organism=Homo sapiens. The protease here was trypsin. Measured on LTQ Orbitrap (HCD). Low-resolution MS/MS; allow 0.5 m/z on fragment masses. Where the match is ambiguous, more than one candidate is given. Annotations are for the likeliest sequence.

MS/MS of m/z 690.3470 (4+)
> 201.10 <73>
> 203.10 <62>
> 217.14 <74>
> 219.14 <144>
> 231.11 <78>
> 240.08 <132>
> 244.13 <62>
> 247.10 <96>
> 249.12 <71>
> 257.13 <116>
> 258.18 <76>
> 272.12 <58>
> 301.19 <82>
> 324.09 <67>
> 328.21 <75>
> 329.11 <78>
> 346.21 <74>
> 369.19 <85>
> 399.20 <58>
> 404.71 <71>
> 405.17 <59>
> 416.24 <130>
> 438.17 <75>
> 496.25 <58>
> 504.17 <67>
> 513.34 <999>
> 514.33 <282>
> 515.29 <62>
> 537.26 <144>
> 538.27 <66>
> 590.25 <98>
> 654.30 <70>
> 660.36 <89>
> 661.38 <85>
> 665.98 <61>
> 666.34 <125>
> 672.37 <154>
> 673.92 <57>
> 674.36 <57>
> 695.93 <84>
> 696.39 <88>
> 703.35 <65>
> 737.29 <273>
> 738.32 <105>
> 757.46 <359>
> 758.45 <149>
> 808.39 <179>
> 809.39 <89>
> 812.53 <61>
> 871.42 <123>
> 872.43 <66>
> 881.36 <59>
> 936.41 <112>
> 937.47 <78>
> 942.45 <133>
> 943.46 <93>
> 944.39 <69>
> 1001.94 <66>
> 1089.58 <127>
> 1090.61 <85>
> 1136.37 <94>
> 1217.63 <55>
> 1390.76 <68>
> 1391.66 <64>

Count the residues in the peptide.
The peptide has 25 residues.

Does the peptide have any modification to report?
Nope.

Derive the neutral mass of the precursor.
Evaluating 4 × (m/z − 1.00728) gives 2757.359 Da.

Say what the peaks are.
y2-NH3 or y5²⁺ 257.13, b3 324.09, y3-NH3 328.21, b7²⁺ 369.19, y4-NH3 399.20, b8²⁺ 404.71, y4 416.24, b4 438.17, y5-NH3 496.25, b10²⁺ 504.17, y5 513.34, y5+i 514.33, b5 537.26, b5+i 538.27, y6 660.36, b6 666.34, y12²⁺ 673.92, b7 737.29, b7+i 738.32, y7 757.46, y7+i 758.45, b8 808.39, b8+i 809.39, y8 871.42, y8+i 872.43, b9 936.41, b9+i 937.47, y9 942.45, y9+i 943.46, y10 1089.58, y10+i 1090.61, b11 1136.37, y11 1217.63

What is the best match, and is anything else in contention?
GHENVEAAQAEYIEKFANPFPAAVR (99%)

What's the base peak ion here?
m/z: 513.34 | Ion: y5 | Description: the last 5 residues (PAAVR), charge 1+